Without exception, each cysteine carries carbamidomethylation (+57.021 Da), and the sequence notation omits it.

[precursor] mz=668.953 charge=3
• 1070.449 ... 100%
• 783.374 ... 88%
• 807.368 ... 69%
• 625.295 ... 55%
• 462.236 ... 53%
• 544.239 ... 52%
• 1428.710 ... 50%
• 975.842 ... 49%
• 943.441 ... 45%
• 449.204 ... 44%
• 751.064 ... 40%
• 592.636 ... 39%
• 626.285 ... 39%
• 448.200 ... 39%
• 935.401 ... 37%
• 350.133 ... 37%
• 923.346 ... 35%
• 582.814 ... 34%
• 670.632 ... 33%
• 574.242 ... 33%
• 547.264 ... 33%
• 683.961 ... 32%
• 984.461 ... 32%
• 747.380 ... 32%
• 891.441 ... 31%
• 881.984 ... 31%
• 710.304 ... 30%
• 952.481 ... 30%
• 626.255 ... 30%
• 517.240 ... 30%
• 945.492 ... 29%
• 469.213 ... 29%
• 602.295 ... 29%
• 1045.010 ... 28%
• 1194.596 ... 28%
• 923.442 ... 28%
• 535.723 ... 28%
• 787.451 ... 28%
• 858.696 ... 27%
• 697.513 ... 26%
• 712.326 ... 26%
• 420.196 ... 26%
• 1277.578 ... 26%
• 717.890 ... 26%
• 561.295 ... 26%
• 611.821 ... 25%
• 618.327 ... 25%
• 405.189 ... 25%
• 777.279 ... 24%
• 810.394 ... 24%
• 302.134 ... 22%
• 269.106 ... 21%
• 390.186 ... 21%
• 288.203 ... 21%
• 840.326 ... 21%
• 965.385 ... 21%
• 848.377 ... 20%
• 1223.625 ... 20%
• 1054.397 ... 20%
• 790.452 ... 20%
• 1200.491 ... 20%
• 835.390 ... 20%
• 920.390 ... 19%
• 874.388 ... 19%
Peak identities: 462.236 [y3+ +WEK]; 625.295 [y4+ +Y]; 783.374 [y6+ +SA]; 1070.449 [y9+ +N[Deamidated]GD]; 535.723 [y9++]; 544.239 [b4+]; 935.401 [b7+ +YVE]; 469.213 [y8-H2O++]; 448.200 [int. FHY]
Peptide candidates:
1. CVFHYVEN[Deamidated]GDSAYWEK (confidence 0.60)

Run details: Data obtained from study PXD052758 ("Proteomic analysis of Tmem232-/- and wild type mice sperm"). organism=Mus musculus. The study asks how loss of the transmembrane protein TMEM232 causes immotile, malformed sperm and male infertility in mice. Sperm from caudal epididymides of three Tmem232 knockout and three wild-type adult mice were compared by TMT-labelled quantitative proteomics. Enzymatic digestion was performed using trypsin. For these measurements the instrument was timsTOF Pro. Where isotope peaks gave a fragment's charge, it was converted to its singly charged m/z.